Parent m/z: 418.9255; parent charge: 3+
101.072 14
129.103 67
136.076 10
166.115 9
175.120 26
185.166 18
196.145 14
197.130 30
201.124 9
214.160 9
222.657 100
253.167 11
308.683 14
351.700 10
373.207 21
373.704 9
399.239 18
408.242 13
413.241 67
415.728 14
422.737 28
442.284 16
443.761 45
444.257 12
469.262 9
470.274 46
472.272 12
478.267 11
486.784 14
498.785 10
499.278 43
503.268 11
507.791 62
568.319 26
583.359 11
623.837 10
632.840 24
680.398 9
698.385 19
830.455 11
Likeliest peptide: VLVIGGEGKGLGR, probability 90%
Intensity explained: 18% | Backbone bonds with an ion: 3 of 12 | Measured neutral mass: 1253.755 Da | Order taken from the database: V1-V3, G5-G12
Marked peaks:
175.120 → y1
830.455 → y9
415.728 → y9^2
472.272 → y10^2
698.385 → y7-H2O
185.166 → a2
413.241 → precursor-NH3^3

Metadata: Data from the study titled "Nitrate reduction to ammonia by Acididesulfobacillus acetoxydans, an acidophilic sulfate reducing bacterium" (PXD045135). The specimen is from Acididesulfobacillus acetoxydans. Sample conditions: strain: DSM 29876; material: cells; medium: anoxic basal medium with glycerol and yeast extract; time: mid-exponential phase; treatment: sulfate as electron acceptor (20 mM sulfate). The proteins underwent trypsin digestion. Instrument: Orbitrap Exploris 480 (fragmentation by HCD).